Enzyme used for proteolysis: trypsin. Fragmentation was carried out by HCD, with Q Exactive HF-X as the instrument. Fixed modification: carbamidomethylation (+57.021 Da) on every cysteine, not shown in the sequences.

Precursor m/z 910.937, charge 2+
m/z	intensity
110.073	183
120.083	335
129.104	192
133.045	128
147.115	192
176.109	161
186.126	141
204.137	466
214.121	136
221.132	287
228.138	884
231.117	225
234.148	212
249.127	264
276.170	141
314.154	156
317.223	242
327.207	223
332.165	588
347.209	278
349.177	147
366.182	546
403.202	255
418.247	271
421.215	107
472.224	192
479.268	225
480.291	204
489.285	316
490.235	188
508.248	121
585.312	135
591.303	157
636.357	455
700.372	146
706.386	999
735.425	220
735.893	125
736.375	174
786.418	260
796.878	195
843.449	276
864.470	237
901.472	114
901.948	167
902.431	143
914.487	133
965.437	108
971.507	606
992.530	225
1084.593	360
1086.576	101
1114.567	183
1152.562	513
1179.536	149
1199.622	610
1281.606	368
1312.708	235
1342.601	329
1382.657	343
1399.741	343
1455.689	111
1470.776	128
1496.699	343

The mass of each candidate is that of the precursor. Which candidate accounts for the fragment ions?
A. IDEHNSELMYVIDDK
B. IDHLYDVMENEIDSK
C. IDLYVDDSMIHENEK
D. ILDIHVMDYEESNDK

Result: B, IDHLYDVMENEIDSK. b and y ions matched: 2 for A, 11 for B, 2 for C and 1 for D.

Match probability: 99%
Explained peaks:
147.12: y1
234.15: y2
349.18: y3
591.30: y5
965.44: y8
1179.54: y10
1342.60: y11
1455.69: y12
796.88: y13^2+
366.18: b3
479.27: b4
129.10: y1-18
110.07: imm. H